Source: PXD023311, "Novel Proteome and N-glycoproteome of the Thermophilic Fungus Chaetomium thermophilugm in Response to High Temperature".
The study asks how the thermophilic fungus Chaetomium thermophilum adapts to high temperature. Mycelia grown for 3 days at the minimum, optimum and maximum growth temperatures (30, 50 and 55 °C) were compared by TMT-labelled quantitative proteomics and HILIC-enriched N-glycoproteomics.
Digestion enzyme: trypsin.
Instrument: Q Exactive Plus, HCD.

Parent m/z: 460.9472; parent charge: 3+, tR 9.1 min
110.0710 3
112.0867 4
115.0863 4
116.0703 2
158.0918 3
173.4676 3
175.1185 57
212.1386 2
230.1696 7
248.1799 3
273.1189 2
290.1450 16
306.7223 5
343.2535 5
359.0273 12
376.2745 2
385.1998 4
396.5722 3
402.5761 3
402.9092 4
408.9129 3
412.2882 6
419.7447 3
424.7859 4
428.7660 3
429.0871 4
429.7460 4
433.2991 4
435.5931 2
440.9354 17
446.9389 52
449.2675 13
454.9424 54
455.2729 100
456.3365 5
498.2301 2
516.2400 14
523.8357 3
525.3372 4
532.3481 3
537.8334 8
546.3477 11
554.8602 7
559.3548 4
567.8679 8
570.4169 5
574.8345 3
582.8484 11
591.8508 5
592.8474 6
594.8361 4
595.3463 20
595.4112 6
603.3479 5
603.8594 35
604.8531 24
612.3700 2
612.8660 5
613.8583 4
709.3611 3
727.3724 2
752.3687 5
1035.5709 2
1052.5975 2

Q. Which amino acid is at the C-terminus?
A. Residue: arginine (R).

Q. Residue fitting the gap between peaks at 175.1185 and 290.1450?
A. The residue matching the gap of 115.0265 is aspartate (D), residue mass 115.0269.

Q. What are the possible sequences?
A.
* [TMT6plex]-LLRPRPEDR	99%

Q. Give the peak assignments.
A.
* 112.0867 = R-NH3 immonium
* 158.0918 = y1-NH3
* 175.1185 = y1
* 230.1696 = whole tag
* 273.1189 = y2-NH3
* 290.1450 = y2
* 306.7223 = b3^2
* 343.2535 = b1
* 385.1998 = y6^2
* 424.7859 = b5-NH3^2
* 433.2991 = b5^2
* 454.9424 = parent-H2O^3
* 455.2729 = parent-NH3^3
* 456.3365 = b2
* 498.2301 = y4-H2O
* 516.2400 = y4
* 537.8334 = b7-NH3^2
* 546.3477 = b7^2
* 595.3463 = b8-NH3^2
* 595.4112 = b3-NH3
* 603.8594 = b8^2
* 752.3687 = y6-NH3